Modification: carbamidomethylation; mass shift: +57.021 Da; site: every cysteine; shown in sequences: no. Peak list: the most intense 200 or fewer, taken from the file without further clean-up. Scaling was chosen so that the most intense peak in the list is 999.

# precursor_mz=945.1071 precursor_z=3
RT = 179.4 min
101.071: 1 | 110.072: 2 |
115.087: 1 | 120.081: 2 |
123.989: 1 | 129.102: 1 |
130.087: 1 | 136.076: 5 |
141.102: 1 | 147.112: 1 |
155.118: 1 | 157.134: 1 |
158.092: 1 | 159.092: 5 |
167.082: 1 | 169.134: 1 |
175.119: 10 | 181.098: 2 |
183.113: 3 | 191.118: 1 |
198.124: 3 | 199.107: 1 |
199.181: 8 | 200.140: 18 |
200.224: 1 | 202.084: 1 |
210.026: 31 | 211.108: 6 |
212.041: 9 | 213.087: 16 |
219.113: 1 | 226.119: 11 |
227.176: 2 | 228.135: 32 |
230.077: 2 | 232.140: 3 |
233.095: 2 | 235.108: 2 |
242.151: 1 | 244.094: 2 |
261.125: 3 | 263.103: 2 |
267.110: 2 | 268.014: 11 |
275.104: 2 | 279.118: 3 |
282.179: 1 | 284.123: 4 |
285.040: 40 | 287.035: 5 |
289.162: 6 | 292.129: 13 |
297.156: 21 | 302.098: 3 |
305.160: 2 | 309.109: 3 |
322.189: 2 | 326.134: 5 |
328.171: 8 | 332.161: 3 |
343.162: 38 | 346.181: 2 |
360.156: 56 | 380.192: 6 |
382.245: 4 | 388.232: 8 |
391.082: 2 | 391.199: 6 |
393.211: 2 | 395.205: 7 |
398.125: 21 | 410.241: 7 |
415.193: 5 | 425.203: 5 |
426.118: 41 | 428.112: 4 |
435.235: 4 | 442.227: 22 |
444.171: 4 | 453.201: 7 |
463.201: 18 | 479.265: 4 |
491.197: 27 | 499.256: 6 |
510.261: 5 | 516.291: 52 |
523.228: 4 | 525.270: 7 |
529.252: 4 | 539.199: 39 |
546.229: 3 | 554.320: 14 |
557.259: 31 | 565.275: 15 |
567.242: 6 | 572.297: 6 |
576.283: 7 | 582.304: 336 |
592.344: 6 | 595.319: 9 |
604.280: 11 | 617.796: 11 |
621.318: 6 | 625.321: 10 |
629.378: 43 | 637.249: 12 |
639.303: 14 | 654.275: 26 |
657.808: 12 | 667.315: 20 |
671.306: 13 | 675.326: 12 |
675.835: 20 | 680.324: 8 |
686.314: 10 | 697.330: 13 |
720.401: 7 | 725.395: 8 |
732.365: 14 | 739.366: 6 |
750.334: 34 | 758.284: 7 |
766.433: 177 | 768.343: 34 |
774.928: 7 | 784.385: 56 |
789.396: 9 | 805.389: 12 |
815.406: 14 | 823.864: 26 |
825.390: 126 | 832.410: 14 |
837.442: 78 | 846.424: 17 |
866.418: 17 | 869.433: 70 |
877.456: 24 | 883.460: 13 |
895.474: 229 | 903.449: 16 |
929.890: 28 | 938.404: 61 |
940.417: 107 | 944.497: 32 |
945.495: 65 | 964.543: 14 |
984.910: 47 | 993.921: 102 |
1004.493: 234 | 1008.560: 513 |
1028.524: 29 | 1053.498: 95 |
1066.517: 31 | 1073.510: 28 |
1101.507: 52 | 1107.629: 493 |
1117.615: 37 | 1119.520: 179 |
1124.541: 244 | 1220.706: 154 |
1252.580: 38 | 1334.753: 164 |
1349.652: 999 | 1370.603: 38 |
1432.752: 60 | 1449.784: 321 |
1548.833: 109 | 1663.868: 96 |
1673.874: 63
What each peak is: 175.12 y1 +R | 232.14 y2 +G | 395.21 y3 +Y | 595.32 y5 +SI | 732.37 y6 +H | 789.40 y7 +G | 846.42 y8 +G | 1004.49 y10 +GT | 1119.52 y11 +N[Deamidated] | 1370.60 y13 +NH | 750.33 y14^2+ +E | 823.86 y15^2+ +F | 938.40 y18^2+ +GGD | 227.18 b2 +II | 158.09 y1-NH3 | 289.16 y5-H2O^2+ | 1101.51 y11-H2O | 929.89 y18-NH3^2+ | 993.92 y19-NH3^2+ | 199.18 a2 | 101.07 immonium Q | 110.07 immonium H | 120.08 immonium F | 136.08 immonium Y
Possible sequences: {"IIPDFMIQGGDFENHN[Deamidated]GTGGHSIYGR": "probable"}
Modifications: deamidation on N16 | Molecular formula: C124H181N35O40S | Theoretical neutral mass: 2832.2926 Da | Bond coverage: 14 of 25 | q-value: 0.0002 | From protein: Peptidyl-prolyl cis-trans isomerase (BN1205_051860, B9PYI6) | Organism: Toxoplasma gondii | Measured neutral mass: 2832.299 Da | Stretches of unproven order: P3-Q8, G9-D11, N14-H15, G17-T18, S22-I23

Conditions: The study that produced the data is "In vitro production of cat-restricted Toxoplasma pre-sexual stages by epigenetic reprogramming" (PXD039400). The study's record names Homo sapiens and Toxoplasma gondii RH. Sample details: strain: RH AP2XII-1 mAID / AP2XI-2 mAID; material: infected human foreskin fibroblast cells; genotype: AP2XII-1 and AP2XI-2 conditional double knockdown (auxin-inducible degron); treatment: indole-3-acetic acid (AP2 depletion); time: 48 h; medium: DMEM with 10% fetal bovine serum. Enzyme used for proteolysis: trypsin. For these measurements the instrument was Q Exactive HF.